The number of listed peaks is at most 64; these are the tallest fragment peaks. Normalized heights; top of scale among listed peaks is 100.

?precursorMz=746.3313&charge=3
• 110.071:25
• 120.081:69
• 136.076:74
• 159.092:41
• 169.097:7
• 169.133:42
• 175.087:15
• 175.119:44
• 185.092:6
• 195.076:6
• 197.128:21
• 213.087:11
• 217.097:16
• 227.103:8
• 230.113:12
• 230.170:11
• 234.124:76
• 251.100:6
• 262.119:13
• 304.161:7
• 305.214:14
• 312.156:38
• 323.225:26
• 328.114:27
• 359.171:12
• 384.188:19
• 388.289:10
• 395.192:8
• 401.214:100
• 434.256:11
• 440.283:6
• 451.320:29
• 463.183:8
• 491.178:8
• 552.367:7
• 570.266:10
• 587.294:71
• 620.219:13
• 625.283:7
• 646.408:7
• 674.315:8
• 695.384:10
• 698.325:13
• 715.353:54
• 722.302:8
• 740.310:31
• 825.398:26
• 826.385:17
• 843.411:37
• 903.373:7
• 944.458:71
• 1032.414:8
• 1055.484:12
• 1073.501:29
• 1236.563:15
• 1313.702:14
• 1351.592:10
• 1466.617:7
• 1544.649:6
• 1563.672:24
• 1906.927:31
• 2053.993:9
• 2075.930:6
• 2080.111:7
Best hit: NFPVDTPDDYETQQWPER
Posterior probability: 0.99
Formula: C99H137N25O35
Calculated monoisotopic mass: 2235.9709 Da
Mass error: +0.5 ppm
Share of listed intensity explained: 75%
Source protein: Secretogranin-2 (Scg2, P10362)
Location: 144-161
Species: Rattus norvegicus
Neutral mass: 2235.972 Da
Stretches of unproven order: N1-F2, V4-T6
Fragment ions:
mz,ion
175.119,y1
304.161,y2
401.214,y3
587.294,y4
715.353,y5
843.411,y6
944.458,y7
1073.501,y8
1236.563,y9
1351.592,y10
1466.617,y11
1563.672,y12
262.119,b2
359.171,b3
674.315,b6
384.188,y3-NH3
570.266,y4-NH3
698.325,y5-NH3
825.398,y6-H2O
826.385,y6-NH3
1055.484,y8-H2O
234.124,a2
169.133,internal-PV-CO
185.092,internal-PD-CO
197.128,internal-PV
213.087,internal-PD
227.103,internal-PE
230.113,internal-TQ
312.156,internal-PVD
328.114,internal-PDD
491.178,internal-PDDY
620.219,internal-PDDYE
625.283,internal-PVDTPD
120.081,imm. F
136.076,imm. Y
159.092,imm. W

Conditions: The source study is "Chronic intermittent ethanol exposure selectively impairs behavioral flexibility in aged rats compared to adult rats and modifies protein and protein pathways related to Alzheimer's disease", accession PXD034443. Species of origin: Rattus norvegicus. The sample: material: hippocampus; time: young adult (8 weeks old at start); tmt mix: ethanol gavage and water gavage rats; fraction: 20. Proteolytic enzyme: trypsin. MS instrument: Q Exactive HF.